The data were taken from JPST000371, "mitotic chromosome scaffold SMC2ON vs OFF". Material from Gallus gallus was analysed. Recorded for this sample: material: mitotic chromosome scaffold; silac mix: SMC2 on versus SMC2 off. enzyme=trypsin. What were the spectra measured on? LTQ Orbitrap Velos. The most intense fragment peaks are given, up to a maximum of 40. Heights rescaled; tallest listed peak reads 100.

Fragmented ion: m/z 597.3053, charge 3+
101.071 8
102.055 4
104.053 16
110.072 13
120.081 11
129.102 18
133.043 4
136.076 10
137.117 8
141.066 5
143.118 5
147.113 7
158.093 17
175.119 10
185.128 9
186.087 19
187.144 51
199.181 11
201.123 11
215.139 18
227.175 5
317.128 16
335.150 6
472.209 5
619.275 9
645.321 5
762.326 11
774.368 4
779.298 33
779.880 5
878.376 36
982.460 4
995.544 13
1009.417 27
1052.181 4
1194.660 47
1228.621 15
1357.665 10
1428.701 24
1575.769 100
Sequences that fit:
* TIFAEHISDEC(cam)K(+8)R(+10)R(+10) (confidence 80%)
Interpreted peaks:
101.071 8 unknown
102.055 4 imm(E)
104.053 16 unknown
110.072 13 imm(H)
120.081 11 imm(F)
129.102 18 unknown
133.043 4 imm(C(cam))
136.076 10 unknown
137.117 8 unknown
141.066 5 unknown
143.118 5 unknown
147.113 7 unknown
158.093 17 unknown
175.119 10 unknown
185.128 9 y1
186.087 19 unknown
187.144 51 a2
199.181 11 unknown
201.123 11 int(IS)
215.139 18 b2
227.175 5 unknown
317.128 16 unknown
335.150 6 unknown
472.209 5 unknown
619.275 9 unknown
645.321 5 unknown
762.326 11 unknown
774.368 4 unknown
779.298 33 unknown
779.880 5 y12-NH3 2+
878.376 36 unknown
982.460 4 unknown
995.544 13 unknown
1009.417 27 unknown
1052.181 4 unknown
1194.660 47 unknown
1228.621 15 y9
1357.665 10 y10
1428.701 24 y11
1575.769 100 y12